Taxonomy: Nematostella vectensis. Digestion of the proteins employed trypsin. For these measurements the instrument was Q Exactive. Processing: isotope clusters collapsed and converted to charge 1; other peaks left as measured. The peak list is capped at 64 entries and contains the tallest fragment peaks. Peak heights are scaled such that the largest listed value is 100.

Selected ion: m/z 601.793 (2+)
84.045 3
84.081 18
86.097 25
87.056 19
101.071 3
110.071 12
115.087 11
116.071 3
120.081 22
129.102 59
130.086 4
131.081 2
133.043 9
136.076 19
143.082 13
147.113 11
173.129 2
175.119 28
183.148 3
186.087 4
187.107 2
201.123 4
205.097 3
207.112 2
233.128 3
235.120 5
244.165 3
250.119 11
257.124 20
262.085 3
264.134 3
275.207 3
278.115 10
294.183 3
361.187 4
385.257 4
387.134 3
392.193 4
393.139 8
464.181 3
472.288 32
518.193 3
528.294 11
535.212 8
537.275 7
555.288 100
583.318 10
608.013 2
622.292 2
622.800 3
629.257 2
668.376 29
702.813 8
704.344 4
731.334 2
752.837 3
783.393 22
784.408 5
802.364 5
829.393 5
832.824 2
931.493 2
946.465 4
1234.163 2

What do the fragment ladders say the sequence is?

The precursor, m/z 601.793 with charge state 2+, has neutral mass 1201.571 Da.

y fragments, read from the C-terminus, starting with one water and one proton (19.018):
y1 175.119: +156.101 = R
y? 361.187: +186.068 = a gap that could be W, or A + D, or E + G
y? 555.288: +194.101 = perhaps P + P
y? 668.376: +113.088 = L/I
y? 783.393: +115.017 = D
y? 946.465: +163.072 = Y
The gap from the last y ion to the whole peptide (MH+) is 256.11, which corresponds to perhaps Q + Q

The b-ion series, read from the N-terminus, with a start of 1.007 (one proton):
b2 143.082: +142.075 = perhaps A + A
b3 257.124: +114.042 = N
b5 535.212: +278.088 = a gap that could be D + Y, or M + M(+15.99)

These steps get as far as {142.075}NYDL{194.101}{186.068}R, leaving the gaps open. Each L may be isoleucine.

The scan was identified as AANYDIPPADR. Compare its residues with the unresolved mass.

AA weighs 142.074, for the gap of 142.075.
PP weighs 194.106, for the gap of 194.101.
AD weighs 186.064, for the gap of 186.068.
Its calculated mass is 1201.573 Da, and the precursor gives 1201.571.

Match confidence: firm
Annotated peaks: 175.119 (y1), 361.187 (y3), 555.288 (y5), 668.376 (y6), 783.393 (y7), 946.465 (y8), 143.082 (b2), 257.124 (b3), 535.212 (b5), 537.275 (y5-H2O), 518.193 (b5-NH3), 115.087 (a2), 186.087 (int. AN), 250.119 (int. NY-CO), 278.115 (int. NY), 393.139 (int. NYD), 86.097 (imm(L/I)), 87.056 (imm(N)), 136.076 (imm(Y))